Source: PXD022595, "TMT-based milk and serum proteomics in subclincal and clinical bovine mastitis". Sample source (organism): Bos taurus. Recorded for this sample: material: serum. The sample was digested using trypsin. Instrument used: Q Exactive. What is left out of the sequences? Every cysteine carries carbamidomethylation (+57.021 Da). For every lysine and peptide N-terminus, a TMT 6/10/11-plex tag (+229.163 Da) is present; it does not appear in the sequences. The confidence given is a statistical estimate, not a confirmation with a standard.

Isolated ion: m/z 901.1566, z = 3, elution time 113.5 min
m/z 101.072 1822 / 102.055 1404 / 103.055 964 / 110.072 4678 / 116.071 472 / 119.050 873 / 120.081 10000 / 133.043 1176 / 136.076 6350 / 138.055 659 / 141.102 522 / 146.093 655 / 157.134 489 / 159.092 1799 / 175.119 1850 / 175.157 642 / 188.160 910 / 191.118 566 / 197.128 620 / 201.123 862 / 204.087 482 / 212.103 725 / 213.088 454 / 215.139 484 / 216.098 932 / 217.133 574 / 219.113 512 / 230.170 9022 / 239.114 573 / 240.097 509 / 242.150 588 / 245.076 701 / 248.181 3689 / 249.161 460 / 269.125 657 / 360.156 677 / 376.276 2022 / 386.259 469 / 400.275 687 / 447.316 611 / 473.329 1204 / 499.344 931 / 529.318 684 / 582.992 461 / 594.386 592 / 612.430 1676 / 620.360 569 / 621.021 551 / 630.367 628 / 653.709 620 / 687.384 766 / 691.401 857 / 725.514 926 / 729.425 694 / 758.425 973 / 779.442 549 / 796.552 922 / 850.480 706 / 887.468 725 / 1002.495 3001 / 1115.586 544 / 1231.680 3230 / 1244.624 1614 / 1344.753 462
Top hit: GIETGAEDLEILPNGLAFISSGLR
Confidence in the match: 99%
Monoisotopic mass: 2700.4537 Da
Mass error: -2.1 ppm
Bond coverage: 14 of 23
From protein: Paraoxonase (PON1, Q2KIW1)
Residues: 47-70
Residues whose order the peaks leave open: G1-I2, P13-L16, F18-L23
Annotated peaks: 102.055 [imm. E], 120.081 [imm. F], 175.119 [y1], 230.170 [tag ion], 242.150 [int GLA], 269.125 [int PNG], 400.275 [b2], 529.318 [b3], 630.367 [b4], 687.384 [b5], 729.425 [y14^2], 758.425 [b6], 779.442 [y7], 850.480 [y8], 887.468 [b7], 1002.495 [b8], 1115.586 [b9], 1231.680 [y12], 1244.624 [b10], 1344.753 [y13]